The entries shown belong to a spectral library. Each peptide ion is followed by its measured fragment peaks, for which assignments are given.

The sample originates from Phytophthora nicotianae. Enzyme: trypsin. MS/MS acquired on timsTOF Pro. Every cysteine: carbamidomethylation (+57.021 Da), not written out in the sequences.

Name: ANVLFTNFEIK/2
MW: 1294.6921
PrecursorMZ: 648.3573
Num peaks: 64
240.139 1
285.157 7 b3
353.222 3
370.247 2 a4
384.228 1
398.244 4 b4
441.223 2 y7-NH3^2
475.791 1
500.279 1
507.283 2
536.315 3 y4
545.300 1 b5
548.250 2
555.806 3 y9^2
569.278 2
573.290 1
577.272 2
588.295 2
597.326 2
605.300 2
611.301 2
623.317 2
627.825 1
629.325 2 b6-NH3
650.350 9 y5
683.365 1
700.323 1
709.423 1
711.414 2
734.367 1 y6-NH3
743.330 3
748.466 2
751.402 36 y6
752.393 7
754.350 1
781.333 2
785.406 1
797.300 1
847.545 1
865.467 1
870.444 1
880.457 3 y7-H2O
896.398 1
898.470 100 y7
922.462 1
952.491 2
962.563 2
964.528 1
965.428 4
972.450 1
1011.556 59 y8
1019.527 2
1033.489 2
1034.461 1
1036.444 2
1049.590 10
1075.547 1
1110.622 15 y9
1114.578 1
1121.552 2
1158.648 2
1231.676 10
1277.673 10
1295.694 16
Assignment confidence: confident, 99%

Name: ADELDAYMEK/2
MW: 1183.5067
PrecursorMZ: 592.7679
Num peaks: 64
200.109 3
249.167 3
272.124 3
276.170 3
279.096 4
285.188 8
307.158 3
313.189 4
316.118 5 b3
323.122 5
340.152 5
348.177 4
361.647 3
386.158 3
407.196 7 y3
425.214 6
429.194 9 b4
459.276 3
483.271 3
498.241 3
502.180 5
522.242 5
526.300 4
534.231 3
562.284 3
562.745 4
570.260 23 y4
571.823 6
576.197 3
583.351 5
583.755 3 precursor-H2O^2
584.818 10
641.298 13 y5
652.277 4
669.299 4
673.387 3
700.334 3
708.283 10
724.317 14
726.304 53
756.325 86 y6
781.328 5
785.473 4
808.328 3
812.443 4
837.394 4
838.381 12
857.359 3
863.460 7
869.420 42 y7
870.995 3
871.418 5
873.376 100
908.441 3
950.476 13
969.585 3
980.476 11
986.463 30
998.451 44 y8
1020.401 4 b9-H2O
1057.500 4
1096.479 3
1113.494 5 y9
1184.534 22
Assignment confidence: probable, 90%

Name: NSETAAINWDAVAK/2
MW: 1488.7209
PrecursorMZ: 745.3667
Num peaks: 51
253.173 1
313.113 1 b3-H2O
318.131 2 SET internal
331.124 2 b3
397.142 4
404.252 1
414.164 2 b4-H2O
432.172 1 b4
433.225 1
440.180 1
485.203 3 b5-H2O
503.279 3 y5
529.229 1
556.240 1 b6-H2O
574.246 6 b6
601.295 1
652.307 1
662.324 2
664.337 1
670.300 2 b7-NH3
687.334 4 b7
689.361 4 y6
725.356 2
737.361 4
749.385 1
786.348 2
801.374 2 b8
803.403 17 y7
814.395 1
862.445 2
916.489 13 y8
977.501 1
984.536 1
987.530 15 y9
989.526 6
1030.127 1
1058.568 13 y10
1059.555 2
1141.580 1
1155.476 1
1159.605 16 y11
1162.379 1
1256.649 2
1343.630 1 b13
1345.668 1
1357.635 1
1370.676 2
1409.760 100
1455.710 4
1471.718 17
1474.722 5
Assignment confidence: confident, 99%